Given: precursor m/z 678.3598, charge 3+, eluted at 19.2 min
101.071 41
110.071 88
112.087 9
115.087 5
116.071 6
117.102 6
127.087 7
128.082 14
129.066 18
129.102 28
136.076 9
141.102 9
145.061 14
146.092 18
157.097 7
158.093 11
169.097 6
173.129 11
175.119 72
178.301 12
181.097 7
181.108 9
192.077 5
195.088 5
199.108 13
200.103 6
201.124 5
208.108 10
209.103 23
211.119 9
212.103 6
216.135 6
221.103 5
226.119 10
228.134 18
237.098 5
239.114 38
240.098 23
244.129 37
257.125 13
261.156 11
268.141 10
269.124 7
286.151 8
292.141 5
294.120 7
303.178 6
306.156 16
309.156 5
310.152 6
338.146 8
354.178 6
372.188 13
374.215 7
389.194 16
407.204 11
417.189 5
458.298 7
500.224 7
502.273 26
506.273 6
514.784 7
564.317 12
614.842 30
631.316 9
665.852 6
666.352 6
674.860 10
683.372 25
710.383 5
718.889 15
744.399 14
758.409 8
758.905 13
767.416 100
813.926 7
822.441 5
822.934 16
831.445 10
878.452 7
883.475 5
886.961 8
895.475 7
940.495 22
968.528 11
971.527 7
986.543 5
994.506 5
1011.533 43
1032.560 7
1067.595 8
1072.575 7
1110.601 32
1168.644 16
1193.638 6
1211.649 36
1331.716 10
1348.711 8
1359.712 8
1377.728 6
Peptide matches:
#1 SGVQQPAHTVAGRLEQAQR	confident
Monoisotopic mass: 2032.0562 Da
Mass error: +0.7 ppm
Share of listed intensity explained: 74%
Backbone bonds with an ion: 15 of 18
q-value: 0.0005
Organism: Scylla paramamosain
Order taken from the database: S1-G2, A11-R13
Peaks accounted for: [(101.07, "imm(Q)"), (110.07, "imm(H)"), (112.09, "imm(R-NH3)"), (129.07, "AG internal"), (129.10, "GV-CO internal"), (141.10, "PA-CO internal"), (145.06, "b2"), (157.10, "GV internal"), (158.09, "y1-NH3"), (169.10, "PA internal"), (173.13, "TV-CO internal"), (175.12, "y1"), (181.11, "AH-CO internal"), (200.10, "QA internal"), (201.12, "TV internal"), (209.10, "AH internal"), (211.12, "HT-CO internal"), (216.14, "a3"), (221.10, "HT-H2O internal"), (226.12, "b3-H2O"), (228.13, "VQ internal"), (239.11, "HT internal"), (244.13, "b3"), (257.13, "QQ internal"), (286.15, "y2-NH3"), (292.14, "AHT-H2O internal"), (303.18, "y2"), (306.16, "PAH internal"), (310.15, "AHT internal"), (354.18, "b4-H2O"), (372.19, "b4"), (374.22, "y3"), (407.20, "PAHT internal"), (502.27, "y4"), (506.27, "y9-NH3^2"), (514.78, "y9^2"), (564.32, "y10^2"), (614.84, "y11^2"), (631.32, "y5"), (674.86, "y12-NH3^2"), (683.37, "y12^2"), (710.38, "y13-NH3^2"), (718.89, "y13^2"), (744.40, "y6"), (758.41, "y14-H2O^2"), (758.91, "y14-NH3^2"), (767.42, "y14^2"), (822.44, "y15-H2O^2"), (822.93, "y15-NH3^2"), (831.45, "y15^2"), (883.48, "y7-NH3"), (886.96, "y16-NH3^2"), (895.48, "y16^2"), (940.50, "y8-NH3"), (1011.53, "y9-NH3"), (1110.60, "y10-NH3"), (1211.65, "y11-NH3"), (1348.71, "y12-NH3")]

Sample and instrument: Taxonomy: Scylla paramamosain. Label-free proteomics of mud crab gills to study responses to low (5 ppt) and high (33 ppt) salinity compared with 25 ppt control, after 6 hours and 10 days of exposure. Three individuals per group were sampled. Peptides were generated by digestion with trypsin. The instrument in this experiment was Orbitrap Fusion Lumos; ions were fragmented by HCD.